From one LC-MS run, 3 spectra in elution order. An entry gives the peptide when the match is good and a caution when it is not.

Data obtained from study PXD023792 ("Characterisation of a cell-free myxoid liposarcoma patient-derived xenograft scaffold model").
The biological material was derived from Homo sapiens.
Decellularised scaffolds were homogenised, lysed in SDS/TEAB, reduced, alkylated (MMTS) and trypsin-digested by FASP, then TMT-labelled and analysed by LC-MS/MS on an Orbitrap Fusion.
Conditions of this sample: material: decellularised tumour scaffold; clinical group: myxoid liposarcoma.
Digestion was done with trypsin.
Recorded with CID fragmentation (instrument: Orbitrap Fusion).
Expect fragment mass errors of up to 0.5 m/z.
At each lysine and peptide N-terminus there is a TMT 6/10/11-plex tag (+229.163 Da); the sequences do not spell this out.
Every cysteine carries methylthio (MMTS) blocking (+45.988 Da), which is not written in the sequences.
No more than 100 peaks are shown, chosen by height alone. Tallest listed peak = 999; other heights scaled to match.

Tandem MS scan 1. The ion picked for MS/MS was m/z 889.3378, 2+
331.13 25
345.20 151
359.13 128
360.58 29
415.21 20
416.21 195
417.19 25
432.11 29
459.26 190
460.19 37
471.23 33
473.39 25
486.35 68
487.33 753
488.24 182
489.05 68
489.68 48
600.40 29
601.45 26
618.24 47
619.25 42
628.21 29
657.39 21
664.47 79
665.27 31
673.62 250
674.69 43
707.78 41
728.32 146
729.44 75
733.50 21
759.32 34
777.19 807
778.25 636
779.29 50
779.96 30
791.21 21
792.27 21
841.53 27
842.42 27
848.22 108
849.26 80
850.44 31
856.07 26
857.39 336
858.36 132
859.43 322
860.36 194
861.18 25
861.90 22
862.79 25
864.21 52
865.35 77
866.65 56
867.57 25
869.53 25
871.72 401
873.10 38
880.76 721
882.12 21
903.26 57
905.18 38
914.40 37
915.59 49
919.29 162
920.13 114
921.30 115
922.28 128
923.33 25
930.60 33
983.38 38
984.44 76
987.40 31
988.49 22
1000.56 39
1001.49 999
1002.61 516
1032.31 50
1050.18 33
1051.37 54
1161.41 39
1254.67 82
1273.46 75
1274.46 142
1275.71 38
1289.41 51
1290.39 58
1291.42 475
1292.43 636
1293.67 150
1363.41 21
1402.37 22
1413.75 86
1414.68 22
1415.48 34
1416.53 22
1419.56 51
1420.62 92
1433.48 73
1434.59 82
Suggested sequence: unidentified

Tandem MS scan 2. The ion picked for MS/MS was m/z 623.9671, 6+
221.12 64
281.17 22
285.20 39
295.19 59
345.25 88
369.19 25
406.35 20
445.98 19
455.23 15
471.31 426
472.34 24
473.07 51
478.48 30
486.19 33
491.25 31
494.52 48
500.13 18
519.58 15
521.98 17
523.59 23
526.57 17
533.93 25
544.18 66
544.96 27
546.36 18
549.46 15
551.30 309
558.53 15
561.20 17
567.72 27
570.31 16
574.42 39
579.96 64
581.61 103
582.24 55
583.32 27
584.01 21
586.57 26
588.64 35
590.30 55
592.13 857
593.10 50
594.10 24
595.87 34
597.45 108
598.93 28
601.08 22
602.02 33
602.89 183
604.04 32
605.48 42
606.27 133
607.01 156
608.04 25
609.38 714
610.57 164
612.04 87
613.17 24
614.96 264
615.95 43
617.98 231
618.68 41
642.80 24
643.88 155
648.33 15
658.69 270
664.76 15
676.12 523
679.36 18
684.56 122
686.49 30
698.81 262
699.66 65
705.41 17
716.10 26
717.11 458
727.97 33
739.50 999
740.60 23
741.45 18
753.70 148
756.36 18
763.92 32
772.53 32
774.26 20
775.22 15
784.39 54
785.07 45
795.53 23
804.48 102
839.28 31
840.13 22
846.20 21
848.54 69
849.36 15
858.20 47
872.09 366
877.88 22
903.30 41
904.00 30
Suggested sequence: no reliable match

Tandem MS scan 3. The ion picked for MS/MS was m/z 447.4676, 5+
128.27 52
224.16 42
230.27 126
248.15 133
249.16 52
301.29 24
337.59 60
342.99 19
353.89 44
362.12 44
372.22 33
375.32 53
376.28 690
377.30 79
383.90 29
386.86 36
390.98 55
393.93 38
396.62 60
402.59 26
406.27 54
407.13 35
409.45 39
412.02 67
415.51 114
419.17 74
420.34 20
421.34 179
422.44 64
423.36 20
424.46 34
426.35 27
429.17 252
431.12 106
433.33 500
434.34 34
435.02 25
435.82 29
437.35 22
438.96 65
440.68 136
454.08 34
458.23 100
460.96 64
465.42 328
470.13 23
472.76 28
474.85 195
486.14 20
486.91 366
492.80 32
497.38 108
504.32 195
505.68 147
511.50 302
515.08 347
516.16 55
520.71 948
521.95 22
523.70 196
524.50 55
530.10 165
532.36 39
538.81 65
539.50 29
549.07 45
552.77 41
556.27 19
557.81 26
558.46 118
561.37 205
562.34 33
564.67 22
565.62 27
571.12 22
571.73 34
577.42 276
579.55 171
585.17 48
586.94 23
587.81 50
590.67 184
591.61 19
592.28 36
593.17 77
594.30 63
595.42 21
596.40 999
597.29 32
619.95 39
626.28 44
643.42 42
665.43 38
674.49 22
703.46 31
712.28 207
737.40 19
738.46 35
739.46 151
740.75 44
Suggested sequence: no confident match